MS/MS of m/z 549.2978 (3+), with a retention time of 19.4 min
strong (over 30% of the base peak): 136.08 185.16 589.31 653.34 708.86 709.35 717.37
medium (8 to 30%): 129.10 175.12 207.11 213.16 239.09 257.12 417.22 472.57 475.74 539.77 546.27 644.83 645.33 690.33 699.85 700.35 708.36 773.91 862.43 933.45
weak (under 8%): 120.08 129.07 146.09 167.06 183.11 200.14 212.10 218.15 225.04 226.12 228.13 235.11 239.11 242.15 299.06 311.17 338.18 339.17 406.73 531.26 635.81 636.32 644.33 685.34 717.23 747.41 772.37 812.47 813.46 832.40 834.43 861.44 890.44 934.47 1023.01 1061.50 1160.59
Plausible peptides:
1. VIQQVQTFREQNR, probability 0.99
Mods: none; Theoretical neutral mass: 1644.8696 Da; Precursor mass error: +1.2 ppm; Explained intensity: 67%; Cleavages seen: 9 of 12; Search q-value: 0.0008
Annotated peaks:
ion	m/z
y11 2+	717.37
a2	185.16
y10 2+	653.34
y11-NH3 2+ M+1	709.35
y11-NH3 2+	708.86
y9 2+	589.31
y1	175.12
y8 2+	539.77
y11-H2O 2+	708.36
y12 2+	773.91
b2	213.16
y7 2+	475.74
y3	417.22
y10-NH3 2+ M+1	645.33
y4	546.27
y7-NH3	933.45
y10-NH3 2+	644.83
internal QQ	257.12
y8-NH3	1061.50
immonium F	120.08
y8-NH3 2+	531.26
internal QV	228.13
internal QV-CO	200.14
y5-NH3	685.34
y10-H2O 2+	644.33
internal IQ	242.15
y6-NH3	832.40

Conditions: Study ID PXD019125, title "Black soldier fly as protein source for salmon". The material is from Salmo salar. The sample: material: skin mucus; time: 7 weeks of feeding. enzyme=trypsin. The spectra come from Q Exactive, and fragmentation was by HCD.